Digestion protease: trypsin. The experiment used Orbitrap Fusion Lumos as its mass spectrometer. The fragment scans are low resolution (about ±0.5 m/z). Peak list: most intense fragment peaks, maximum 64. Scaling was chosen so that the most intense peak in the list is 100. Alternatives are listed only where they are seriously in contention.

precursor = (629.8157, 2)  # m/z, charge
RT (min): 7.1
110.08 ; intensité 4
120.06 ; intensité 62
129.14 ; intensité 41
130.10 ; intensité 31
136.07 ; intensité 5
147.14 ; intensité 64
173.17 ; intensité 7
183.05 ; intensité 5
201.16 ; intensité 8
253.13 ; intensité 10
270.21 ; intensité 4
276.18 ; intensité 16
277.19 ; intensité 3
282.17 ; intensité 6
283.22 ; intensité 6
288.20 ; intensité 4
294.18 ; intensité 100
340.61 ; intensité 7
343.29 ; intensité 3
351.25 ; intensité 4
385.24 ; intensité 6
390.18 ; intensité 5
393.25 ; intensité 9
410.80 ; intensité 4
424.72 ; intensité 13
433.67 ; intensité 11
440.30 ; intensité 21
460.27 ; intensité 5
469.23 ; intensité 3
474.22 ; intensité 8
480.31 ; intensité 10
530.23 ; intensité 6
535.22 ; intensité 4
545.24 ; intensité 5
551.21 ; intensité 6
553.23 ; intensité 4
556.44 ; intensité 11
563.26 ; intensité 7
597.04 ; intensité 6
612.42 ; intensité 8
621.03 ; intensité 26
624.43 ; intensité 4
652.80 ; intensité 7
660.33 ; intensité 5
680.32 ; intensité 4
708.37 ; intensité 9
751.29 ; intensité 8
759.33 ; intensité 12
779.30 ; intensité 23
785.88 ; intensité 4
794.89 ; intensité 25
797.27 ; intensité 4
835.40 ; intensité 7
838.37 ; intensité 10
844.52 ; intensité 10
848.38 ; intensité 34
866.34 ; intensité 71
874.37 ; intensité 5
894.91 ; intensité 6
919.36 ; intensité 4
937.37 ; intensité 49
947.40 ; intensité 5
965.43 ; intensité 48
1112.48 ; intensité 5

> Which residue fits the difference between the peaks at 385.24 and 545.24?
The spacing of 160.00 matches cysteine (C) with carbamidomethylation, whose residue mass is 160.03.

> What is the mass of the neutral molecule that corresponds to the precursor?
1257.617 Da, found by subtracting 1.00728 from the m/z and multiplying the difference by 2.

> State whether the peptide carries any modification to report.
Yes. Present: carbamidomethylation on C4.

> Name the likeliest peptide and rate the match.
LRDC[Carbamidomethyl]YASVFK (confidence 99%)

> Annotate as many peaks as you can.
120.06 [immonium F], 129.14 [y1-H2O+], 136.07 [immonium Y], 147.14 [y1+], 253.13 [b2-NH3+], 270.21 [b2+], 276.18 [y2-H2O+ or y5++], 294.18 [y2+], 385.24 [b3+], 393.25 [y3+], 424.72 [b7-H2O++], 433.67 [b7++], 480.31 [y4+], 545.24 [b4+], 621.03 [prec-H2O++], 680.32 [a5+], 708.37 [b5+], 779.30 [b6+], 838.37 [a7+], 848.38 [b7-H2O+], 866.34 [b7+], 874.37 [y7+], 947.40 [b8-H2O+], 965.43 [b8+], 1112.48 [b9+]